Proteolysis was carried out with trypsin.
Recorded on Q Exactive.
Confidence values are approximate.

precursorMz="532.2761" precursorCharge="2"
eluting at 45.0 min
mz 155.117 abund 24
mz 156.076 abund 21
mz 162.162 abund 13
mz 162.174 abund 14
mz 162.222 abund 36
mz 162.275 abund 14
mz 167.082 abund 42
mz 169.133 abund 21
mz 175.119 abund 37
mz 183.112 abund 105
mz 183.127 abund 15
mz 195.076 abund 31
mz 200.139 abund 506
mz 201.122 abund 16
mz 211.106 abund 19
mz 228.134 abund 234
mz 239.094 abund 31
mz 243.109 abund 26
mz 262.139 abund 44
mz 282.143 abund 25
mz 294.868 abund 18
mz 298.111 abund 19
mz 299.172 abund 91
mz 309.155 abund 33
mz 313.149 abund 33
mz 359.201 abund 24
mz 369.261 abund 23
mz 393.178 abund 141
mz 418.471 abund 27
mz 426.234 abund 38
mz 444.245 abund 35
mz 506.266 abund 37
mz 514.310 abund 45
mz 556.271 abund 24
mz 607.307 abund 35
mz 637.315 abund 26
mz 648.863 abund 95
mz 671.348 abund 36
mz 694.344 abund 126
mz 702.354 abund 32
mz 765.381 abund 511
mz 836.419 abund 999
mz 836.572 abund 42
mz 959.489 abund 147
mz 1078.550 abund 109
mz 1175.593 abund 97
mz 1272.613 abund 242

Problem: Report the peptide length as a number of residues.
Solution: The peptide has 10 residues.

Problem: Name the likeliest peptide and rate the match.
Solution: {"NLAASTIMDK": "99%"}

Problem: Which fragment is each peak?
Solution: 200.14: a2; 211.11: b2-NH3; 228.13: b2; 262.14: y2; 282.14: b3-NH3; 299.17: b3; 393.18: y3; 506.27: y4; 607.31: y5; 694.34: y6; 765.38: y7; 836.42: y8

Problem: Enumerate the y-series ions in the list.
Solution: y2, y3, y4, y5, y6, y7 and y8.